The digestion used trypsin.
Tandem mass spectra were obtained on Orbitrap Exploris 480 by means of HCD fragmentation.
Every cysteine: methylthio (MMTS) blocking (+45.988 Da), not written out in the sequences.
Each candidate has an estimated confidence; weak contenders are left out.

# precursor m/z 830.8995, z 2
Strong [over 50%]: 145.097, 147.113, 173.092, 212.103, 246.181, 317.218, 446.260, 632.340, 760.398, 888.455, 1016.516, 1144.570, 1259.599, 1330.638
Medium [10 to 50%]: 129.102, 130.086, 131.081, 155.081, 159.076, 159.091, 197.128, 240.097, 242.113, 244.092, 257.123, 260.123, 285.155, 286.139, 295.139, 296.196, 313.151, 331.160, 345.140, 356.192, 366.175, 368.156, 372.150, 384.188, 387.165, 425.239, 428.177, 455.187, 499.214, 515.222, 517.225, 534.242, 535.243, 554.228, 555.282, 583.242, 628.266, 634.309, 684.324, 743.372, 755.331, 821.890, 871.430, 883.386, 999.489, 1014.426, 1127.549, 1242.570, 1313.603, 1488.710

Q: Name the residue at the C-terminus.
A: The residue is lysine (K).

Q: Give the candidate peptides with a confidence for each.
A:
- ATGTADQQQQWEAVK (confident)

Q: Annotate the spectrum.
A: 632.340 -> y5 | 147.113 -> y1 | 1259.599 -> y10 | 888.455 -> y7 | 317.218 -> y3 | 1330.638 -> y11 | 446.260 -> y4 | 212.103 -> b3-18 | 173.092 -> b2 | 760.398 -> y6 | 1016.516 -> y8 | 145.097 -> a2 | 1144.570 -> y9 | 246.181 -> y2 | 130.086 -> y1-17 | 1127.549 -> y9-17 | 313.151 -> b4-18 | 999.489 -> y8-17 | 129.102 -> y1-18 | 1488.710 -> y13 | 159.076 -> int TG | 384.188 -> b5-18 | 871.430 -> y7-17 | 131.081 -> int TG-28 | 331.160 -> b4 | 257.123 -> int QQ | 242.113 -> int TGT-18 | 743.372 -> y6-17 | 387.165 -> int WEA | 1242.570 -> y10-17 | 155.081 -> b2-18 | 159.091 -> immonium W | 244.092 -> int DQ | 345.140 -> int GTAD | 517.225 -> b6 | 499.214 -> b6-18 | 1313.603 -> y11-17 | 515.222 -> int QWEA | 755.331 -> b8-18 | 883.386 -> b9-18 | 372.150 -> int DQQ | 260.123 -> int TGT | 821.890 -> p-18^2+

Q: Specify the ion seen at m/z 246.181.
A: The peak at m/z 246.181 comes from y2, that is, the last 2 residues (VK), charge 1+.